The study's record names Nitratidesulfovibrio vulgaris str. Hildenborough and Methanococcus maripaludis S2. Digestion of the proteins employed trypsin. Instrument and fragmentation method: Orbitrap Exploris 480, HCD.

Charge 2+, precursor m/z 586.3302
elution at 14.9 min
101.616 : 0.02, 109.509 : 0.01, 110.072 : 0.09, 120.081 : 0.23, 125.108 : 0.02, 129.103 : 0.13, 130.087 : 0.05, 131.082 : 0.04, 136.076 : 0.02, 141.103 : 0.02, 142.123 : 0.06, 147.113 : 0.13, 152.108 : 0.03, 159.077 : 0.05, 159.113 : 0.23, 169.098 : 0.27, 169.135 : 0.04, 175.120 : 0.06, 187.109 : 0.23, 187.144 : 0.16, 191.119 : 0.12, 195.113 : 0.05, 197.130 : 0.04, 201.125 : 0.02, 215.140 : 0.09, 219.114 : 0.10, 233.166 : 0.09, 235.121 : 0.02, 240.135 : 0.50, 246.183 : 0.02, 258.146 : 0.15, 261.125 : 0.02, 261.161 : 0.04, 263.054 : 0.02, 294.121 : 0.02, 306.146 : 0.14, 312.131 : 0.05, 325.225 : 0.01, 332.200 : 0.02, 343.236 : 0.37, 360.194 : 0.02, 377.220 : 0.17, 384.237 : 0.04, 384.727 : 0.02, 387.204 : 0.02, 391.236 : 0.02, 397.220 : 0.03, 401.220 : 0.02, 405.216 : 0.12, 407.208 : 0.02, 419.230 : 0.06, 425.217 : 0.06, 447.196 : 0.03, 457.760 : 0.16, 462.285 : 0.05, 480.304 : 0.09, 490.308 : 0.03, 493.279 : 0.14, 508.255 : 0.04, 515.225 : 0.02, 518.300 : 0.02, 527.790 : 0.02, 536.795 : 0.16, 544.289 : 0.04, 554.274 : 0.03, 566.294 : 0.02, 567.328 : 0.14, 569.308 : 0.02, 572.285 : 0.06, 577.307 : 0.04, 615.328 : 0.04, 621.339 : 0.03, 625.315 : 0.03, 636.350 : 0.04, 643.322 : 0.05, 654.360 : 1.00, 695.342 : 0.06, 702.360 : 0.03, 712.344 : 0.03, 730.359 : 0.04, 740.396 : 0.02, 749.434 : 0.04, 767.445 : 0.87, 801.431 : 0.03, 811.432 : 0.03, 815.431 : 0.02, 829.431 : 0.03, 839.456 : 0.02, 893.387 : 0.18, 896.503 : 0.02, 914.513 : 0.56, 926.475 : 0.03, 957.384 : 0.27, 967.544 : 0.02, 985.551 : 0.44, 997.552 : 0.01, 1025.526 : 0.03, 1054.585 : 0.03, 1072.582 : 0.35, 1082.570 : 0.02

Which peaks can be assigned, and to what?
mz,ion
147.11,y(1)
246.18,y(2)
343.24,y(3)
567.33,y(5)
654.36,y(6)
767.45,y(7)
914.51,y(8)
457.76,y(8)^2+
985.55,y(9)
493.28,y(9)^2+
1072.58,y(10)
536.80,y(10)^2+
187.11,b(2)
258.15,b(3)
405.22,b(4)
518.30,b(5)
829.43,b(8)
926.48,b(9)
129.10,y(1)-H2O
130.09,y(1)-NH3
325.23,y(3)-H2O
462.29,y(4)-H2O
636.35,y(6)-H2O
749.43,y(7)-H2O
896.50,y(8)-H2O
967.54,y(9)-H2O
527.79,y(10)-H2O^2+
169.10,b(2)-H2O
240.14,b(3)-H2O
387.20,b(4)-H2O
159.11,a(2)
377.22,a(4)
490.31,a(5)
801.43,a(8)
131.08,SA-CO internal
159.08,SA internal
169.14,PV-CO internal
191.12,AF-CO internal
197.13,PV internal
201.13,IS internal
219.11,AF internal
233.17,FI-CO internal
235.12,HP internal
261.16,FI internal
294.12,SSH-H2O internal
306.15,SAF internal
312.13,SSH internal
332.20,AFI internal
419.23,SAFI internal
425.22,ISSH internal
110.07,immonium H
120.08,immonium F

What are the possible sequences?
VSAFISSHPVK
Assignment confidence: 99%
Runners-up: none in contention

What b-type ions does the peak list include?
b2, b3, b4, b5, b8 and b9.